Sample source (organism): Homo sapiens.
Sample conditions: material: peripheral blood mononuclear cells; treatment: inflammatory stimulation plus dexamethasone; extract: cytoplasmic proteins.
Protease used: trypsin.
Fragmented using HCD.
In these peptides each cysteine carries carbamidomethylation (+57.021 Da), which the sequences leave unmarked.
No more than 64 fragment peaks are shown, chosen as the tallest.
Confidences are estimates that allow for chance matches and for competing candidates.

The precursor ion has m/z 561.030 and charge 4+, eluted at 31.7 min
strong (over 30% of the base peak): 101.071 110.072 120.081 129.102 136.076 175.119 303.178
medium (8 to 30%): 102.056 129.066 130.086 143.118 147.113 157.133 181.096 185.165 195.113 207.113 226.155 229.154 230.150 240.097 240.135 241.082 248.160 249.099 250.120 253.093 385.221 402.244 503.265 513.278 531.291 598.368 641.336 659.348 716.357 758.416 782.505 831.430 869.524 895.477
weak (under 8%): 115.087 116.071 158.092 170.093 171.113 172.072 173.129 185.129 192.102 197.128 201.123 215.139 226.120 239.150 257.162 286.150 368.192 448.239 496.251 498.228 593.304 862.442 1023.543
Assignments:
175.119 → y(1)
303.178 → y(2)
531.291 → y(4)
659.348 → y(5)
758.416 → y(6)
895.477 → y(7)
448.239 → y(7)^2
1023.543 → y(8)
257.162 → b(2)
385.221 → b(3)
513.278 → b(4)
641.336 → b(5)
158.092 → y(1)-NH3
286.150 → y(2)-NH3
503.265 → y(8)-H2O^2
239.150 → b(2)-H2O
240.135 → b(2)-NH3
120.081 → b(2)-H2O^2
368.192 → b(3)-NH3
496.251 → b(4)-NH3
101.071 → Q immonium
102.056 → E immonium
110.072 → H immonium
136.076 → Y immonium
Interpretation: KQQQQEGN(deam)YLQHVQLDQR
Confidence: favoured
Other candidates: KQQQQ(deam)EGNYLQHVQLDQR, outside chance; KQQQQEGNYLQ(deam)HVQLDQR, outside chance
Protein's organism: Homo sapiens
Measured neutral mass: 2240.091 Da